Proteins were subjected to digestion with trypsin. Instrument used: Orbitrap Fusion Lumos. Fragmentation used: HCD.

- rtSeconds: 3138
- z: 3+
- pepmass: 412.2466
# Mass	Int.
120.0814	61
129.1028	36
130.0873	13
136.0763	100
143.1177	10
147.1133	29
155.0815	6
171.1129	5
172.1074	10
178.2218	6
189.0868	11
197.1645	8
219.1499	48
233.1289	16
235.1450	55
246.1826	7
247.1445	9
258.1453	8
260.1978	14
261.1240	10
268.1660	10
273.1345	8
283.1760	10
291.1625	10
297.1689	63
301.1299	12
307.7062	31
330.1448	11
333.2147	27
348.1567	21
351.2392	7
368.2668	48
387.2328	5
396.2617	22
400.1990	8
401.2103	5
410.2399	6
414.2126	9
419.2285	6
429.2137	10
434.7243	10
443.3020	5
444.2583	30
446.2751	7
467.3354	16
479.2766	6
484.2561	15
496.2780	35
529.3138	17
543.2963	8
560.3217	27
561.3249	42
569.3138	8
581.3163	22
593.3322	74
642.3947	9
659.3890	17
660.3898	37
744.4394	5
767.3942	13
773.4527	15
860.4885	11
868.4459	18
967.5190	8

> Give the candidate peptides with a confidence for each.
FVKPGIPYSVK
ID confidence: secure
Not ruled out: n/a

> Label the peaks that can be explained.
m/z 120.08: immonium F
m/z 129.10: y_1-18
m/z 130.09: y_1-17
m/z 136.08: immonium Y
m/z 143.12: int(GI-28)
m/z 147.11: y_1
m/z 155.08: int(PG)
m/z 171.11: int(GI)
m/z 219.15: a_2
m/z 233.13: int(PY-28)
m/z 246.18: y_2
m/z 247.14: b_2
m/z 261.12: int(PY)
m/z 268.17: int(PGI)
m/z 283.18: int(KPG)
m/z 297.17: y_5(2+)
m/z 330.14: int(PYS-18)
m/z 333.21: y_3
m/z 348.16: int(PYS)
m/z 396.26: int(KPGI)
m/z 496.28: y_4
m/z 529.31: b_5
m/z 593.33: y_5
m/z 642.39: b_6
m/z 860.49: y_8

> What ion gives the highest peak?
The peak at m/z 136.0763 is the ion immonium Y, which here means the immonium ion of tyrosine.